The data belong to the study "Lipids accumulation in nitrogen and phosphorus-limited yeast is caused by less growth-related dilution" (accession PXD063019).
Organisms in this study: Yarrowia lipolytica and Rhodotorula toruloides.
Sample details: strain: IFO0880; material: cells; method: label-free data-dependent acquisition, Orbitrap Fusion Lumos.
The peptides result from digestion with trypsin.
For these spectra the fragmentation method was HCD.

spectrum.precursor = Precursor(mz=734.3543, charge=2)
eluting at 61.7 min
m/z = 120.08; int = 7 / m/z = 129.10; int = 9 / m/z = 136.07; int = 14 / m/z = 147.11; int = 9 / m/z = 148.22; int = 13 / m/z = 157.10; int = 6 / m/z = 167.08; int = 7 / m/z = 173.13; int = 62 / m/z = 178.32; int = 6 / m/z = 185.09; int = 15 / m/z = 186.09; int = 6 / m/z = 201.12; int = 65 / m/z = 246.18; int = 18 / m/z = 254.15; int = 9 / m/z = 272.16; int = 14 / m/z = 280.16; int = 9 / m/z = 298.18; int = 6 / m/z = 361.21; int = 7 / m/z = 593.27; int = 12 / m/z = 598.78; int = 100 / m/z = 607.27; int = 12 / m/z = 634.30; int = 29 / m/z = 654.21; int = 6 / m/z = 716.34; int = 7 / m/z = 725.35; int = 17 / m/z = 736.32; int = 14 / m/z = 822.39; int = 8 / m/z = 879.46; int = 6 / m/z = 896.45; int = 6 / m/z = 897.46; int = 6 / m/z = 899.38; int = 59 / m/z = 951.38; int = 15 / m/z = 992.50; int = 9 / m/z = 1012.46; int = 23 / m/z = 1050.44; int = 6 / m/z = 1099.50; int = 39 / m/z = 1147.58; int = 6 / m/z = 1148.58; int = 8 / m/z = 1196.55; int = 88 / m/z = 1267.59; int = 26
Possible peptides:
1. SLAPSIYEMDDVK, 99%
Molecular formula: C64H102N14O23S | Precursor error: -1.5 ppm | Share of listed intensity explained: 84% | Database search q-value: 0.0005 | Measured neutral mass: 1466.694 Da
Identified fragments:
129.10  y1-18
136.07  Imm-Y
147.11  y1
157.10  int PS-28
167.08  int PS-18
173.13  a2
185.09  int PS
201.12  b2
246.18  y2
254.15  b3-18
272.16  b3
280.16  int PSI-18
298.18  int PSI
361.21  y3
598.78  y10(2+)
607.27  y5
634.30  y11(2+)
725.35  p-18(2+)
736.32  y6
899.38  y7
1012.46  y8
1099.50  y9
1196.55  y10
1267.59  y11